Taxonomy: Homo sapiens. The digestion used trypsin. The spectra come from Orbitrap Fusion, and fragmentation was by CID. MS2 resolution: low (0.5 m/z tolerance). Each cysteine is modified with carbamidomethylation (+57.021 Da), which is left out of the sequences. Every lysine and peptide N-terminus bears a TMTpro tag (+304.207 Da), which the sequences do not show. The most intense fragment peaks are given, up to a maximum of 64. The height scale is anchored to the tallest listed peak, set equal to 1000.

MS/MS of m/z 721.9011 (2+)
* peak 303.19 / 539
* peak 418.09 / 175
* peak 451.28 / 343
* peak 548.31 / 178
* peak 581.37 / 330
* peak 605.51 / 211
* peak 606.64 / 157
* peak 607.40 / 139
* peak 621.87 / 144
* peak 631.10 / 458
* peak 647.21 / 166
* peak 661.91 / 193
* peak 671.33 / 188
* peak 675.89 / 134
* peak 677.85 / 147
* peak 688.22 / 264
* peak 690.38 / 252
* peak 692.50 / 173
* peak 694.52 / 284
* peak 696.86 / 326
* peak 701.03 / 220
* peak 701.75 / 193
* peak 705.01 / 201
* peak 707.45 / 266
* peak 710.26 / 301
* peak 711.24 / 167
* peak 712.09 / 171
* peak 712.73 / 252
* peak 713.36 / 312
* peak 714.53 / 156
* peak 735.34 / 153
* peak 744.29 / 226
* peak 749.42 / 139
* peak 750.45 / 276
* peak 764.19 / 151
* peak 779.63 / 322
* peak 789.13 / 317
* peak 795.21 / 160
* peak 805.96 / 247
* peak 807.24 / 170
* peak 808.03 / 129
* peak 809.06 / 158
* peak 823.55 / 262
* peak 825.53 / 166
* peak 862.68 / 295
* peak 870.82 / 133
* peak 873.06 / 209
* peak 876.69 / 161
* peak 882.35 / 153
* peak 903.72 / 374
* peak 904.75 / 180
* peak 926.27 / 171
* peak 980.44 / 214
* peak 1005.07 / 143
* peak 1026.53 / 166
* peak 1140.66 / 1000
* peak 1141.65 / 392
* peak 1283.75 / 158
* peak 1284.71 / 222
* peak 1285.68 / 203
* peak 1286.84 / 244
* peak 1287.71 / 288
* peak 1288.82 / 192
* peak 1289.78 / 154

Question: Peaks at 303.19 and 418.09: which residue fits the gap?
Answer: The gap comes to 114.90. The residue that fits is aspartate (D), residue mass 115.03.

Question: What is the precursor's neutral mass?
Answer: The neutral mass is 1441.788 Da, from (m/z − 1.00728) × 2.

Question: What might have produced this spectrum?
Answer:
1. YLLMSIDQR	95%

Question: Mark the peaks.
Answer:
y2+ 303.19
y3+ 418.09
y6+ 749.42
b2+ 581.37
b3+ 694.52
b4+ 825.53
b7+ 1140.66
p-H2O++ 713.36
b7+ M+1 1141.65

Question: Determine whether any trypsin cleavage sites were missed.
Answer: Missed cleavages: none.